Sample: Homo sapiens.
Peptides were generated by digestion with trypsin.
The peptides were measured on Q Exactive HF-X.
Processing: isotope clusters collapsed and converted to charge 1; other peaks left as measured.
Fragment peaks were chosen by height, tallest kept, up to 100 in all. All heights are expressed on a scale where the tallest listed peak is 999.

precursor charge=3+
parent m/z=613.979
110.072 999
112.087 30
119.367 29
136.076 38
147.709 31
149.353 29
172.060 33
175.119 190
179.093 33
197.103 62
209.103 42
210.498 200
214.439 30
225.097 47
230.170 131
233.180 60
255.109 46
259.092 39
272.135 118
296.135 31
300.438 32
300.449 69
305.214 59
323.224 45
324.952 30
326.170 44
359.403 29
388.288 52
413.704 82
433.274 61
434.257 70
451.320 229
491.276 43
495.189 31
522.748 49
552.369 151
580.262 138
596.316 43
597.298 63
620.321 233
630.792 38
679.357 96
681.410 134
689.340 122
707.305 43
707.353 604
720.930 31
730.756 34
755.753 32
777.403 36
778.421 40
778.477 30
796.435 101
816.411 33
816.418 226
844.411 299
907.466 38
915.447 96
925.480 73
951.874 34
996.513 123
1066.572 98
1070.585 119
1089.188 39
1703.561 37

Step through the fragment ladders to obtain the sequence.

The neutral mass is 1838.915 Da for the 3+ precursor at m/z 613.979.

Take water plus a proton (19.018) as the start and read the y series from the C-terminus:
y1 451.320: +432.302 = K(+304.21)
y2 552.369: +101.049 = T
y3 681.410: +129.041 = E
y4 796.435: +115.025 = tentatively D
y5 925.480: +129.045 = E
y6 996.513: +71.033 = A
Subtract the last y ion from the whole peptide (MH+): 843.41 = an unresolved gap

For the b series, read from the N-terminus and start from a proton (1.007):
b1 434.257: +433.250 = E with the terminal +304.21
b2 491.276: +57.019 = G
b3 620.321: +129.045 = E
b4 707.353: +87.032 = S
b5 844.411: +137.058 = H
b6 915.447: +71.036 = A

So far the sequence reads (tmtpro)-EGESHAE<gap 115.025>ETK(tmtpro), with masses in place of the unread parts.

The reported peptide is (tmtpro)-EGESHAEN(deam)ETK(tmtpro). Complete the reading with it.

115.025 = N(deam) (calculated 115.027)
Peptide mass: 1838.914 Da (calculated).

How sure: high
Interpreted peaks:
| m/z | ion |
|---|---|
| 110.072 | imm(H) |
| 197.103 | internal SH-CO |
| 209.103 | internal HA |
| 225.097 | internal SH |
| 296.135 | internal SHA |
| 305.214 | tag ion |
| 413.704 | b_5-H2O(2+) |
| 434.257 | b_1 |
| 451.320 | y_1 |
| 491.276 | b_2 |
| 522.748 | b_7(2+) |
| 552.369 | y_2 |
| 580.262 | b_8(2+) |
| 620.321 | b_3 |
| 679.357 | a_4 |
| 681.410 | y_3 |
| 689.340 | b_4-H2O |
| 707.353 | b_4 |
| 778.421 | y_4-H2O |
| 796.435 | y_4 |
| 816.418 | a_5 |
| 844.411 | b_5 |
| 907.466 | y_5-H2O |
| 915.447 | b_6 |
| 925.480 | y_5 |
| 996.513 | y_6 |